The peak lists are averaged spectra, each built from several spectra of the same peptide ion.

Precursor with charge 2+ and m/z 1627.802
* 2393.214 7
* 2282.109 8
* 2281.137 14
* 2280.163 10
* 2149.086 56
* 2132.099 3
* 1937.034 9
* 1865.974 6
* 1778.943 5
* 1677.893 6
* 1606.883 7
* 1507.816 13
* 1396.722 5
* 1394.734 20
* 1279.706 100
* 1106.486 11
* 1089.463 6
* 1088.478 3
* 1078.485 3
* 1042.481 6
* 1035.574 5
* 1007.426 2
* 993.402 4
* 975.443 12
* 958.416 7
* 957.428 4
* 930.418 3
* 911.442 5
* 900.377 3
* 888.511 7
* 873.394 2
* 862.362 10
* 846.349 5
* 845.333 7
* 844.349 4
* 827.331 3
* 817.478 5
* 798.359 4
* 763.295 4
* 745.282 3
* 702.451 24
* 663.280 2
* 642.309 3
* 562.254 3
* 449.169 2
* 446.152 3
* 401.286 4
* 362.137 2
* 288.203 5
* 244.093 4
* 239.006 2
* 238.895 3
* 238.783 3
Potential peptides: {"GINESDM(+15.99)VLMPDASTAVIDPFFADSTLIIR": 0.99}
Theoretical neutral mass: 3253.5887 Da
Share of listed intensity explained: 90%
Bond coverage: 17 of 29
Source protein: Glutamine synthetase (glnA, P0A9C5)
Organism: Escherichia coli
Order not shown by the fragments: G1-M7, P11-D12, T15-A16, P20-F21, S25-L27, I29-R30
Explained peaks: [(288.203, "y2"), (401.286, "y3"), (702.451, "y6"), (817.478, "y7"), (888.511, "y8"), (1035.574, "y9"), (1279.706, "y11"), (1394.734, "y12"), (1507.816, "y13"), (1606.883, "y14"), (1778.943, "y16"), (1865.974, "y17"), (1937.034, "y18"), (2149.086, "y20"), (2280.163, "y21"), (2393.214, "y22"), (763.295, "b7"), (862.362, "b8"), (975.443, "b9"), (1106.486, "b10"), (2132.099, "y20-NH3"), (745.282, "b7-H2O"), (798.359, "b8-CH4SO"), (844.349, "b8-H2O"), (845.333, "b8-NH3"), (911.442, "b9-CH4SO"), (957.428, "b9-H2O"), (958.416, "b9-NH3"), (1042.481, "b10-CH4SO"), (1088.478, "b10-H2O"), (1089.463, "b10-NH3"), (1078.485, "a10"), (244.093, "internal NE"), (362.137, "internal DM(+15.99)V"), (446.152, "internal NESD"), (449.169, "internal SDM(+15.99)V"), (846.349, "b8-NH3 isotope"), (2281.137, "y21 isotope"), (2282.109, "y21 2nd isotope")]

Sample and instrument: organism=Escherichia coli. Fragmentation method: HCD.